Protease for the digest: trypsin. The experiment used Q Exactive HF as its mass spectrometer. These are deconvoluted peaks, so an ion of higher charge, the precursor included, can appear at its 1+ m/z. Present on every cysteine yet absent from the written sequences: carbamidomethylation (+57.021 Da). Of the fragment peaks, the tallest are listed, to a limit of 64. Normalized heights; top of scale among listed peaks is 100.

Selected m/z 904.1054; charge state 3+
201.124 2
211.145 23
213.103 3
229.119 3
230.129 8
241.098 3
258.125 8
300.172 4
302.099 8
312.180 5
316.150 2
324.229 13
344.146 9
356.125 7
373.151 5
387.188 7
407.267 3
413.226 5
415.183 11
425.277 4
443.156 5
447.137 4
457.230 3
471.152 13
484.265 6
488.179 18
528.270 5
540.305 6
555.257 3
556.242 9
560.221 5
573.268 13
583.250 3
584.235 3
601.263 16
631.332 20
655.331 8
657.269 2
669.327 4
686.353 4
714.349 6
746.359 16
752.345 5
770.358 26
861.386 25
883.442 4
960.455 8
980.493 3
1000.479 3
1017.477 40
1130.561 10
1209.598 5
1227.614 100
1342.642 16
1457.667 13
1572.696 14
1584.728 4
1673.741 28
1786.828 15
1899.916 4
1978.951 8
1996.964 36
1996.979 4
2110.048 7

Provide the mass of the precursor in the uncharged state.
2709.294 Da, from (m/z − 1.00728) × 3.

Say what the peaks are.
1227.614 = y11; 1017.477 = y9; 1996.964 = y18; 1673.741 = y15; 861.386 = y7; 211.145 = internal IP; 631.332 = y5; 488.179 = b4; 1342.642 = y12; 746.359 = y6; 601.263 = b5; 1786.828 = y16; 1572.696 = y14; 573.268 = a5; 1457.667 = y13; 324.229 = internal IIP; 415.183 = internal ADDI; 1130.561 = y10; 344.146 = internal DDI; 258.125 = b2; 230.129 = a2; 960.455 = y8; 1978.951 = y18-H2O; 302.099 = internal ADD; 655.331 = internal PLLTDD; 2110.048 = y19; 714.349 = b6; 540.305 = internal PLLTD; 484.265 = y4; 413.226 = y3; 373.151 = b3; 312.180 = y2; 1209.598 = y11-H2O; 1899.916 = y17; 447.137 = internal TDDD; 425.277 = internal PLLT; 686.353 = a6; 457.230 = internal DDII; 229.119 = internal DI; 583.250 = b5-H2O; 201.124 = internal DI-CO

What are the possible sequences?
WADDIIPLLTDDDPLGVDDFATHR
Est. probability: 0.99

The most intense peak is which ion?
The ion y11 gives the peak at m/z 1227.614; it corresponds to the last 11 residues (PLGVDDFATHR), charge 1+.

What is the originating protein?
Formaldehyde dismutase (fdm1, A0ABY3YVS7), residues 346 to 369.